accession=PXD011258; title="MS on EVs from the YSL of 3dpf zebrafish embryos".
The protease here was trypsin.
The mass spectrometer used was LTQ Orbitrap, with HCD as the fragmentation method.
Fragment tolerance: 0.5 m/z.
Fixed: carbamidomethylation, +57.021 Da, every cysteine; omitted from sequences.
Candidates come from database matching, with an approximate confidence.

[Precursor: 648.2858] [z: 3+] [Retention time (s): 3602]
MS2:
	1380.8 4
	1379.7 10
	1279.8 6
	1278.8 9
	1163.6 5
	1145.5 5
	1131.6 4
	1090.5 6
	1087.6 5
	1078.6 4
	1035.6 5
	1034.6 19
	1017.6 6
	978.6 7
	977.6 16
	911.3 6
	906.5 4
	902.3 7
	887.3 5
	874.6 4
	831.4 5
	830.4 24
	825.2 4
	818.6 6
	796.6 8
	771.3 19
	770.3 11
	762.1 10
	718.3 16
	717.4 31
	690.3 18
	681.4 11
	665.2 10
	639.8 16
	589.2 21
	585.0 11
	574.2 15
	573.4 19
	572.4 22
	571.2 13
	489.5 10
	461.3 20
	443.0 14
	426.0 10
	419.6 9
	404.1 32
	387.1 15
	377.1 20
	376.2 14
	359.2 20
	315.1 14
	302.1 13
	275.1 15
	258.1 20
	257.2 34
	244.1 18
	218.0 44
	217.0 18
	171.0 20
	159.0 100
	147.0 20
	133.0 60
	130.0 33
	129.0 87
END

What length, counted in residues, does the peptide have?
16 residues long.

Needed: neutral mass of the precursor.
1941.836 Da, calculated as (m/z − 1.00728) × 3.

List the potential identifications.
CGWCTDEGFLKQGEQK [firm]

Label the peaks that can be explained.
- y1, 147.0
- y2, 275.1
- y4, 461.3
- y5, 589.2
- y6, 717.4
- y6 2+, 359.2
- y7, 830.4
- y8, 977.6
- y8 2+, 489.5
- y9, 1034.6
- y10, 1163.6
- y11, 1278.8
- y11 2+, 639.8
- y12, 1379.7
- y12 2+, 690.3
- b2, 218.0
- b5, 665.2
- y1-H2O, 129.0
- y2-H2O, 257.2
- y5-H2O, 571.2
- y9-NH3, 1017.6
- y10-H2O, 1145.5
- y12-H2O 2+, 681.4
- a1, 133.0
- a3, 376.2
- y3-NH3 or b3-NH3, 387.1
- y3 or b3, 404.1
- b13 2+ or y13 2+, 770.3
- imm W, 159.0
- y6 M+1, 718.3
- y7 M+1, 831.4
- y8 M+1, 978.6
- y9 M+1, 1035.6
- y11 M+1, 1279.8
- y12 M+1, 1380.8

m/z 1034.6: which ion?
It is y9 at m/z 1034.6: the last 9 residues (GFLKQGEQK), charge 1+.

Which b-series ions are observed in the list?
b2 and b5.

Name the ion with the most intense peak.
m/z: 159.0 | Ion: imm W | Description: the immonium ion of tryptophan

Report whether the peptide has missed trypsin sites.
Cleavage was missed after K11, for a total of 1.